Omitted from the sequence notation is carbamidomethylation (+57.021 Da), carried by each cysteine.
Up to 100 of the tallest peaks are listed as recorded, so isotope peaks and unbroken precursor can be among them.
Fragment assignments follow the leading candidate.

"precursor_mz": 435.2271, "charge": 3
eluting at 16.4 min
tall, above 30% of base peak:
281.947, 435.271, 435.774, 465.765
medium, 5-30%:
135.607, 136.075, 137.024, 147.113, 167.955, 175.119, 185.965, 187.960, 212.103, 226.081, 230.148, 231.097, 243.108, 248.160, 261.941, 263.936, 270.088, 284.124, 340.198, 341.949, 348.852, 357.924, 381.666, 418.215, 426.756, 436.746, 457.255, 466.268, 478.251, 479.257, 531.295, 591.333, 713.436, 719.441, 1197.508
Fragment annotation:
147.113: y1
248.160: y2
478.251: y4
591.333: y5
719.441: y6
465.765: y8++
531.295: y9++
243.108: b2
230.148: y2-H2O
457.255: y8-NH3++
226.081: b2-NH3
340.198: PNK internal
466.268: y8++ isotope
479.257: y4 isotope
Call: NQMPNKITETK
Probability: 99%
Runners-up: nothing close
Molecular formula: C54H94N16O19S; Monoisotopic mass: 1302.6602 Da; Precursor mass error: -0.5 ppm; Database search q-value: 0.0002; Measured neutral mass: 1302.659 Da

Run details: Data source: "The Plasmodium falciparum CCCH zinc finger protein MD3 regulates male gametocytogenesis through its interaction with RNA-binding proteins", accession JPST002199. Recorded for this sample: organism: Plasmodium falciparum. Proteins were subjected to digestion with trypsin. These are HCD spectra.